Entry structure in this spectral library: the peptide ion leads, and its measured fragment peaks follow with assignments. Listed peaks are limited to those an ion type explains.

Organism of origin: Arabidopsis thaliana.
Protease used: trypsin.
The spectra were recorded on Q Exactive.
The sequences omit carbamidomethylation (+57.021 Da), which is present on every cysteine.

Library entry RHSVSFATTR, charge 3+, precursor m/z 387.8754
> 110.072 22 <imm H>
> 112.087 7 <imm R-NH3>
> 120.081 98 <imm F>
> 129.111 10 <a1>
> 147.588 10 <b2++>
> 158.093 6 <y1-NH3>
> 175.119 100 <y1>
> 182.098 14 <b3-H2O++>
> 191.103 30 <b3++>
> 231.633 8 <b4-H2O++>
> 240.638 10 <b4++>
> 275.148 19 <b5-H2O++>
> 276.169 9 <y2>
> 284.155 16 <b5++>
> 294.168 27 <b2>
> 363.188 16 <b3-H2O>
> 377.215 52 <y3>
> 381.198 37 <b3>
> 430.244 7 <y4-H2O>
> 448.251 67 <y4>
> 452.274 16 <a4>
> 480.265 11 <b4>
> 549.287 19 <b5-H2O>
> 567.299 23 <b5>
> 595.319 22 <y5>
> 664.342 8 <y6-H2O>
> 682.352 43 <y6>
> 714.364 10 <b6>
Chance of being right: 99%